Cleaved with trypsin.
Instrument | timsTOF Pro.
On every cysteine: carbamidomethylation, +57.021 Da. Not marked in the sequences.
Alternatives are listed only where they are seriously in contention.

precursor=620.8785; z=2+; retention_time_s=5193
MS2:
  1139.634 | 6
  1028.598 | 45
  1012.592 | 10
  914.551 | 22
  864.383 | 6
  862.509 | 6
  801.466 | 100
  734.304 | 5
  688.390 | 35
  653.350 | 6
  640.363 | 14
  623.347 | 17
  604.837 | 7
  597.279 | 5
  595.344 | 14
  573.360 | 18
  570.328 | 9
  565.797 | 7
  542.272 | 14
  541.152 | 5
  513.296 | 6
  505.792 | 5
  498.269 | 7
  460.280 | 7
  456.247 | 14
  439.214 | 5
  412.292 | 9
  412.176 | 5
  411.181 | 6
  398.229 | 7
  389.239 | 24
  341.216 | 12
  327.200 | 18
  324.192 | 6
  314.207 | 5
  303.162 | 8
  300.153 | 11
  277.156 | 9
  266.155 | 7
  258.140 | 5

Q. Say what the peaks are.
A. y(2)-H2O 258.14; internal-DLA 300.15; b(3) 327.20; internal-NLL 341.22; y(3) 389.24; internal-NLLD 456.25; y(4) 460.28; y(9)-H2O(2+) 505.79; y(5) 573.36; y(6) 688.39; y(7) 801.47; y(8) 914.55; y(9) 1028.60

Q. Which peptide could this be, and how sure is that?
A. LVNLLDLALEK
Match confidence: very high

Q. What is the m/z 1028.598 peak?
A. m/z 1028.598 is identified as y(9), representing the last 9 residues (NLLDLALEK), charge 1+.

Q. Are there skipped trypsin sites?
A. No.